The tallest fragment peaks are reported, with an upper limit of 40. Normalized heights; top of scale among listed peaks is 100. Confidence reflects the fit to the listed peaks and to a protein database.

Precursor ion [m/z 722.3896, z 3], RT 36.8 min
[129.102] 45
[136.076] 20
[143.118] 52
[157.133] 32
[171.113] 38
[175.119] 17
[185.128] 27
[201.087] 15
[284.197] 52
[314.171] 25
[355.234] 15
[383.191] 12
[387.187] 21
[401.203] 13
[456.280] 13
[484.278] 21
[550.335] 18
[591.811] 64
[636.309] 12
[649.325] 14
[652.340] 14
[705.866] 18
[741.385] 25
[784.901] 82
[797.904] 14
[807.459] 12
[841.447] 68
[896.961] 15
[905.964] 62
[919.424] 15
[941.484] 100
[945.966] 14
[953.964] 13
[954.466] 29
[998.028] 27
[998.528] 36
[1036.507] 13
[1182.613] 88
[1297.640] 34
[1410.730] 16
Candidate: GLIAEISALDPEDKYGFAKK
Estimated probability: 0.99
Modifications: none
Molecular formula: C99H157N23O31
Theoretical neutral mass: 2164.1416 Da
Error: +2.5 ppm
Share of listed intensity explained: 86%
Taxon: Akkermansia muciniphila
Order not fixed by the main ion series: G1-L2, P11-Y15, G16-K20
Peak assignments: 550.335 [y5], 1182.613 [y10], 591.811 [y10^2], 1297.640 [y11], 649.325 [y11^2], 1410.730 [y12], 705.866 [y12^2], 741.385 [y13^2], 784.901 [y14^2], 841.447 [y15^2], 905.964 [y16^2], 941.484 [y17^2], 998.028 [y18^2], 171.113 [b2], 284.197 [b3], 355.234 [b4], 484.278 [b5], 129.102 [y1-18], 896.961 [y16-18^2], 143.118 [a2], 456.280 [a5], 157.133 [int IA-28], 185.128 [int IA], 201.087 [int AE], 314.171 [int IAE], 387.187 [int SALD], 401.203 [int AEIS], 136.076 [Imm-Y], 998.528 [y18^2 iso1]

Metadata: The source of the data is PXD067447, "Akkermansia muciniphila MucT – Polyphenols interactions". Material from Akkermansia muciniphila ATCC BAA-835 was analysed. Sample conditions: strain: MucT (ATCC BAA-835); material: cells; medium: basal medium; treatment: vehicle control; time: 12 h. Peptides were produced with trypsin as the protease. Run on Orbitrap Exploris 480, fragmented with HCD.